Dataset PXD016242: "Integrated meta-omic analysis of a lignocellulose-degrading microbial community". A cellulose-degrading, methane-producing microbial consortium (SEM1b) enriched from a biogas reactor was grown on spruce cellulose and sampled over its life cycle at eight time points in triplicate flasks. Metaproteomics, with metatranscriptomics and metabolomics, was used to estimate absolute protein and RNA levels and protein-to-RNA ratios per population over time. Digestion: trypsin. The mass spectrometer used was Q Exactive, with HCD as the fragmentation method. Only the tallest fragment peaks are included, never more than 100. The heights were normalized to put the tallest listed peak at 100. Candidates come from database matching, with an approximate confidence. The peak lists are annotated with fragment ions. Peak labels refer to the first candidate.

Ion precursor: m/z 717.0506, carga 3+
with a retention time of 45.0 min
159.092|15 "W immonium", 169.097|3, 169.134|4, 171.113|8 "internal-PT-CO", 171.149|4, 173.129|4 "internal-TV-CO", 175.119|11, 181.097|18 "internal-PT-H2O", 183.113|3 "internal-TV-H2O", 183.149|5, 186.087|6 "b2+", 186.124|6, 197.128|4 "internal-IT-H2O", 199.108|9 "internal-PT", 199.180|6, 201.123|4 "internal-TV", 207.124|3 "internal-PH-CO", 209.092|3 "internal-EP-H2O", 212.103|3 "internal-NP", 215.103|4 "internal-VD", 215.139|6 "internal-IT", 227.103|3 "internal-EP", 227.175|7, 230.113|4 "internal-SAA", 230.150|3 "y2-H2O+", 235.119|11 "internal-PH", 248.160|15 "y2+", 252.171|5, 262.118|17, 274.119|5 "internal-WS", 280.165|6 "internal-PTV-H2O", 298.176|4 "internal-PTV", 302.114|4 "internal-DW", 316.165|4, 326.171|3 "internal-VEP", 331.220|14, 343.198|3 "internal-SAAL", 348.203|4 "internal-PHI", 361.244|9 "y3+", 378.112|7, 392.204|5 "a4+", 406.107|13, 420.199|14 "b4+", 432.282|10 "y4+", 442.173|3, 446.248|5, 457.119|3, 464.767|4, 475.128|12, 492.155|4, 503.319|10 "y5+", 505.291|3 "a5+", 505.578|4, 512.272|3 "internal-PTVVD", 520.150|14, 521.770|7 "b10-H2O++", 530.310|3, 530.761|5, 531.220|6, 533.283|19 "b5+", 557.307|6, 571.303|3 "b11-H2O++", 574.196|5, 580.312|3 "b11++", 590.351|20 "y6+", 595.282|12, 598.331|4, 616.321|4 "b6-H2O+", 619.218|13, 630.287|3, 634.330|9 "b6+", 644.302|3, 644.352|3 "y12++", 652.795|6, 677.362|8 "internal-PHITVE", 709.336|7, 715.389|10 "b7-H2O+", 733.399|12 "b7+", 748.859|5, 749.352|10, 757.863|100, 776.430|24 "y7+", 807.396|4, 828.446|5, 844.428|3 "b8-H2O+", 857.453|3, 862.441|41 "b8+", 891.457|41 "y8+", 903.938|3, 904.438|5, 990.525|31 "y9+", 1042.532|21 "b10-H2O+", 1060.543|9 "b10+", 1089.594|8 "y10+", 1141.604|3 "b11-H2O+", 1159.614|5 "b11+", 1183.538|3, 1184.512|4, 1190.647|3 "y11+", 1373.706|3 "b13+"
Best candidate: ANPHITVEPTVVDWSAALTK
Probability correct: 99%
Also possible: -
Modifications: none
Formula: C97H153N25O30
Calculated monoisotopic mass: 2148.1215 Da
Precursor mass error: +3.9 ppm
Cleavages seen: 16 of 19
Protein match: Extracellular solute-binding protein family 1 (Cthe_1020, A3DE73)
Protein's organism: Acetivibrio thermocellus
Neutral mass: 2148.130 Da
Specificity: one end was not made by the enzyme
Order not shown by the fragments: A1-N2, P3-H4, T19-K20